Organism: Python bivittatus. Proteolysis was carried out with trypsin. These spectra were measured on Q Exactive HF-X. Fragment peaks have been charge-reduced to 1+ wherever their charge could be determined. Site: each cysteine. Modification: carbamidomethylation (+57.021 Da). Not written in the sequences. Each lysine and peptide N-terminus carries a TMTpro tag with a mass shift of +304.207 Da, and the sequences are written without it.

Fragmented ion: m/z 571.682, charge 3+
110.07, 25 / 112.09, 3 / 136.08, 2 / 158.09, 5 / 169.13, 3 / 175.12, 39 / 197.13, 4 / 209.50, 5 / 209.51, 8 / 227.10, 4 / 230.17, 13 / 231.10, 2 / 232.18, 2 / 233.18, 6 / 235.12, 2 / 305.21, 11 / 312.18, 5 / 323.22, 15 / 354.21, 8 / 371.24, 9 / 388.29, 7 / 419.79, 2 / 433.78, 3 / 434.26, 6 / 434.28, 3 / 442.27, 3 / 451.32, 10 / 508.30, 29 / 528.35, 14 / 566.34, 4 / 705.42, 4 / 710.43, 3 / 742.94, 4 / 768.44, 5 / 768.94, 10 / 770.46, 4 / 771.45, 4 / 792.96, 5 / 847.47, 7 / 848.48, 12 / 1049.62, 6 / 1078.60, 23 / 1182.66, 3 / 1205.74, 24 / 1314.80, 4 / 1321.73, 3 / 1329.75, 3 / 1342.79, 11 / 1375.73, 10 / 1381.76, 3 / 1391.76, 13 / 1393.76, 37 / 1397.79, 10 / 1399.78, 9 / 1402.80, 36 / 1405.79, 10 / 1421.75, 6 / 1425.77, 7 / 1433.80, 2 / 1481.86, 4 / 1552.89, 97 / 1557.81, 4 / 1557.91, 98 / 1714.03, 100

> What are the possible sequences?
{"EKPIEHPVR": "fairly high"}

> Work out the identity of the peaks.
  110.07 imm H
  112.09 imm R-NH3
  158.09 y1-NH3
  175.12 y1
  305.21 cleaved tag
  354.21 y3-NH3
  371.24 y3
  433.78 b2++
  434.26 b1
  508.30 y4
  847.47 y7
  1205.74 b5
  1314.80 a6
  1342.79 b6

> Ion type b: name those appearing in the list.
b1, b2, b5 and b6.